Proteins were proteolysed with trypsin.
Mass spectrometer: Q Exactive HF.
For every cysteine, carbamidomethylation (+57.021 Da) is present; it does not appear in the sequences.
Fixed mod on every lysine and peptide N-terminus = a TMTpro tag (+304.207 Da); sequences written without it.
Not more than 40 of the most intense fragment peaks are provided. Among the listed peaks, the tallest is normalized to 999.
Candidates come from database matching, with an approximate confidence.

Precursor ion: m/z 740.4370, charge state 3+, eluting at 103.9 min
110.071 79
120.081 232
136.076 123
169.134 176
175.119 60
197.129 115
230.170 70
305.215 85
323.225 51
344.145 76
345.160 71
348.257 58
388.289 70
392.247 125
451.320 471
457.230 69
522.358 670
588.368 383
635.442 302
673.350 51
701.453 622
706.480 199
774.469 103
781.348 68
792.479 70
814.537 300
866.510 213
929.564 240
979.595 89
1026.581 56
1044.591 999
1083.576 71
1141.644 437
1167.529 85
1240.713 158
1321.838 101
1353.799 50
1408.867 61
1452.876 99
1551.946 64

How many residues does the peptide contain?
Length: 15 residues.

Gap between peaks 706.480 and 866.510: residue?
The residue matching the gap of 160.030 is cysteine (C) with carbamidomethylation, residue mass 160.031.

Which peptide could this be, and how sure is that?
SPVLLDDPVLCAIAK - 99%

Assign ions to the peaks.
1044.591: b7 | 522.358: y2 | 701.453: b4 | 451.320: y1 | 1141.644: b8 | 588.368: b3 | 635.442: y3 | 814.537: b5 | 929.564: b6 | 866.510: y5 | 706.480: y4 | 169.134: internal-PV-CO | 1240.713: b9 | 392.247: b1 | 197.129: internal-PV | 979.595: y6 | 305.215: tag ion | 344.145: internal-LDD | 345.160: internal-LCA | 457.230: internal-LLDD | 1026.581: b7-H2O | 1353.799: b10

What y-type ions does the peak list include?
y1, y2, y3, y4, y5 and y6.

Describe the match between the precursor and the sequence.
Using the theoretical m/z of 740.4370, one obtains an error of 0.0 ppm.